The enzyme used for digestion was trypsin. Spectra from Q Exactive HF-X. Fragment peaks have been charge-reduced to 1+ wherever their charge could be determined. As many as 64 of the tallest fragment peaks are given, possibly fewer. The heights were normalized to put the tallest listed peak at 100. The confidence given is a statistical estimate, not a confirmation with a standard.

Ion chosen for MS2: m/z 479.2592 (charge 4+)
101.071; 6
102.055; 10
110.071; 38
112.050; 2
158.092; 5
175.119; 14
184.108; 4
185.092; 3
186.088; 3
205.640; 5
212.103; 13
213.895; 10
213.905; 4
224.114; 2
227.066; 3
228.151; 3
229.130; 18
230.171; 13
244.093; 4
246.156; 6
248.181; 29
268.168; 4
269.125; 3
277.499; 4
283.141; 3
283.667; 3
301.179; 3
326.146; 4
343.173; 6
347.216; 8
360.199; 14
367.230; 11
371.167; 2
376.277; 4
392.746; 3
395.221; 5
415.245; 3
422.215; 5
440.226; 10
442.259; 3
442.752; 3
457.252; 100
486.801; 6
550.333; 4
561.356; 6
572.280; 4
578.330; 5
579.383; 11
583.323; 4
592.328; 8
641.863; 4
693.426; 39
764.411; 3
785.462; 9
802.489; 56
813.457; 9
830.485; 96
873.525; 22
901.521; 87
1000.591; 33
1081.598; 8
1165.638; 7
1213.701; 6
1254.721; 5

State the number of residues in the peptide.
Number of residues: 15.

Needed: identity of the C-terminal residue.
Arginine [R].

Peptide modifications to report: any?
Yes, it has a TMT 6/10/11-plex tag on the N-terminus.

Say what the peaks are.
457.25 is y4; 830.49 is b5; 901.52 is b6; 802.49 is a5; 693.43 is b4; 110.07 is imm H; 1000.59 is b7; 873.53 is a6; 229.13 is y4^2+; 360.20 is y3; 175.12 is y1; 230.17 is intact tag; 212.10 is int(PN); 579.38 is b3; 367.23 is b1; 440.23 is y4-17; 102.06 is imm E; 813.46 is b5-17; 347.22 is b4^2+; 246.16 is y2; 343.17 is y3-17; 1213.70 is b9; 422.22 is int(VNHA); 158.09 is y1-17; 184.11 is int(PN-28); 244.09 is int(NE); 277.50 is b5^3+; 550.33 is b8^2+; 572.28 is y5; 442.26 is b6-18^2+; 301.18 is b6^3+; 283.14 is int(PNA); 442.75 is b6-17^2+; 186.09 is int(NA)

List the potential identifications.
(tmt)-HIVNHAVVNEDPNAR (very high)

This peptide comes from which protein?
Kinesin-like protein KIF13B (KIF13B, Q9NQT8), residues 352 to 366.

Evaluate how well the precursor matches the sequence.
The calculated m/z equals 479.2590; accordingly, the error equals +0.3 ppm.

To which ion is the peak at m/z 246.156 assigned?
That's y2 at m/z 246.156, in other words the last 2 residues (AR), charge 1+.